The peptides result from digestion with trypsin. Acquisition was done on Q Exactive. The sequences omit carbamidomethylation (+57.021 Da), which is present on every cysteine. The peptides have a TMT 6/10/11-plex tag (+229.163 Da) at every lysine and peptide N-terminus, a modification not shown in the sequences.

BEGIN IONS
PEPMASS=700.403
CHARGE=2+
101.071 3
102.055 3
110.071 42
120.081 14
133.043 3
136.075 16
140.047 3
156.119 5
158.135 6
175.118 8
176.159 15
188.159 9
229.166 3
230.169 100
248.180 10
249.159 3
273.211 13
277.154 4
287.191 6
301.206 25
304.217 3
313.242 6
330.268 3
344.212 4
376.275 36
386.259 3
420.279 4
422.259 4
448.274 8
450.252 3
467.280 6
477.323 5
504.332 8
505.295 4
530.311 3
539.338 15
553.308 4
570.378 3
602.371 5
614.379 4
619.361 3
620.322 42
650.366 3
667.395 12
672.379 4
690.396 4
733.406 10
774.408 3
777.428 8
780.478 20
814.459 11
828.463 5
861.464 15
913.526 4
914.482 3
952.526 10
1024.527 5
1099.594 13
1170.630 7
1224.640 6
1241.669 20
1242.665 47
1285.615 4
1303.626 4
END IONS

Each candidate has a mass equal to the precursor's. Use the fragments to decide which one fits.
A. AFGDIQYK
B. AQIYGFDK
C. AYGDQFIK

A - AFGDIQYK. Match counts for b and y ions: 13 for A, 4 for B and 4 for C.

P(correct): 99%
Peak annotations: 101.071 = Imm-Q | 120.081 = Imm-F | 136.075 = Imm-Y | 230.169 = cleaved tag | 273.211 = a1 | 301.206 = b1 | 376.275 = y1 | 420.279 = a2 | 448.274 = b2 | 505.295 = b3 | 539.338 = y2 | 620.322 = b4 | 650.366 = y3-NH3 | 667.395 = y3 | 733.406 = b5 | 780.478 = y4 | 861.464 = b6 | 952.526 = y6 | 1024.527 = b7 | 1099.594 = y7